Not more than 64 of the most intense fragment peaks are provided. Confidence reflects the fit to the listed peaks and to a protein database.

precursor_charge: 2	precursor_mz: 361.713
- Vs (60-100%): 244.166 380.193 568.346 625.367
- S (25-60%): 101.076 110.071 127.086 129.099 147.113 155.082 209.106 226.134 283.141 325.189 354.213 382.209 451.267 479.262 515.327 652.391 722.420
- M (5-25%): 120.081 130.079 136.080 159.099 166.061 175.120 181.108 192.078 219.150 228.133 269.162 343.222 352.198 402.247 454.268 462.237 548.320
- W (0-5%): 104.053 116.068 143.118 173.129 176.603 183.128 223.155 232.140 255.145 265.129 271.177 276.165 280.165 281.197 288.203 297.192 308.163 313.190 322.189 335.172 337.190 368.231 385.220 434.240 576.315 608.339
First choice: [Delta:H(2)C(2)]-AGGPAVPK
Confidence: 70%
Alternatives: PPGQVPK (15%)
Assigned peaks (best match): 127.086 -> a2+ | 147.113 -> y1+ | 155.082 -> b2+ | 244.166 -> y2+ | 276.165 -> y6-NH3++ | 283.141 -> int. GGPA | 313.190 -> y7++ | 325.189 -> int. GPAV | 352.198 -> a5+ | 380.193 -> b5+ | 451.267 -> a6+ | 479.262 -> b6+ | 548.320 -> a7+ | 568.346 -> y6+ | 576.315 -> b7+ | 608.339 -> y7-NH3+ | 625.367 -> y7+ | 722.420 -> precursor+

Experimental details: The peptides result from digestion with trypsin.